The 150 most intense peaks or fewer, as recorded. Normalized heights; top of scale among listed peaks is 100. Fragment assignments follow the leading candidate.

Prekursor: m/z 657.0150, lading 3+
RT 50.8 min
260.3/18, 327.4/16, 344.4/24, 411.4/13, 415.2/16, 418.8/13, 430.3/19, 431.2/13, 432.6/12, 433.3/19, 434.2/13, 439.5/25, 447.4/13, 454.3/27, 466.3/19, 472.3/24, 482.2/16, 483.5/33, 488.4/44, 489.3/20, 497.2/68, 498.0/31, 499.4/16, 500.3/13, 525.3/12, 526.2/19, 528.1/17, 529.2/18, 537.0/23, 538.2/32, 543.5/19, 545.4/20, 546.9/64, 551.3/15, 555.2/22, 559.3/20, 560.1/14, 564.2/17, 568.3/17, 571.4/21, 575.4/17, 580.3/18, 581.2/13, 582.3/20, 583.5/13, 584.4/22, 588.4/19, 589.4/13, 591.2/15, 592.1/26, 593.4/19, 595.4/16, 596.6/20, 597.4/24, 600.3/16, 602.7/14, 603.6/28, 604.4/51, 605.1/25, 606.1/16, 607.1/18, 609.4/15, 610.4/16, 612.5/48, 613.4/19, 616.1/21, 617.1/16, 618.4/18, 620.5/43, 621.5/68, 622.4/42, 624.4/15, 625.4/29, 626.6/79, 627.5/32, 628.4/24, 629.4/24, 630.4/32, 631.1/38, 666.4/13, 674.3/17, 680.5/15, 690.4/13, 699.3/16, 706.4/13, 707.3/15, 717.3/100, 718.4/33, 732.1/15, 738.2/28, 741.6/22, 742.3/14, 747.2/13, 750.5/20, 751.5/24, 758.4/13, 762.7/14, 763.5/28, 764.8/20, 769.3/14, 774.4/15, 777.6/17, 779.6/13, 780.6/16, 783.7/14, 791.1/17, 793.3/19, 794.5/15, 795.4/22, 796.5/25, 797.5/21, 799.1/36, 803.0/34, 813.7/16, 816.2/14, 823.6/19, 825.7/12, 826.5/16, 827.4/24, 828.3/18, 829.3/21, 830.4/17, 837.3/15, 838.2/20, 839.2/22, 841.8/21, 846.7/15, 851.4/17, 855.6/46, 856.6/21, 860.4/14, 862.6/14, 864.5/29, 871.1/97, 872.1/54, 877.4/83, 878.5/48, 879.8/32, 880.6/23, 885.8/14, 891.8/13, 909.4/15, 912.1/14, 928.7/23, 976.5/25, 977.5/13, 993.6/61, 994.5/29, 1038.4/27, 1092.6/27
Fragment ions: 260.3 y_2+ | 488.4 y_4+ | 497.2 b_9++ | 546.9 b_10++ | 559.3 y_5+ | 717.3 y_7+ | 718.4 y_7+ iso1 | 741.6 b_14++ | 751.5 b_7+ or y_14++ | 855.6 b_16++ | 864.5 b_8+ | 877.4 y_8+ | 878.5 y_8+ iso1 | 879.8 y_16++ | 912.1 b_17++ | 976.5 y_9+ | 977.5 y_9+ iso1 | 993.6 b_9+ | 994.5 b_9+ iso1 | 1092.6 b_10+
Candidate: PLTRPDALEVC(+57.02)GTAIDLK (99%)
PTMs: carbamidomethylation on C11 | Monoisotopic mass: 1968.0350 Da | Precursor mass error: -6.0 ppm | Matched intensity: 22% | Backbone bonds with an ion: 9 of 17 | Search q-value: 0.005 | Protein: Poly(3-hydroxyalkanoate) polymerase 1 (phaA, Q88D25) | Species: Pseudomonas putida | Observed mass: 1968.023 Da | Stretches of unproven order: P1-L2, T3-L8, G12-T13, I15-D16

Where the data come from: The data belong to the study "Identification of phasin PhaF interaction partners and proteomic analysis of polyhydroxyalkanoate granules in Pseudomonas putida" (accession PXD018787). Origin (species): Pseudomonas putida KT2440. Pull-down eluates or isolated PHA granules run briefly on SDS-PAGE, two gel slices trypsin-digested; nanoLC on Acclaim PepMap C18 (110 min gradient), LTQ-Orbitrap Velos positive mode, top-15 CID. Sample conditions: strain: KT2440; material: PHA granules; medium: M63 nitrogen-limited minimal medium with 15 mM sodium octanoate; time: 24 hours; extract: sucrose gradient granule isolation. Protease for the digest: trypsin. Mass spectrometer: LTQ Orbitrap Velos. Fragmentation method: CID. The fragment scans are low resolution (about ±0.5 m/z).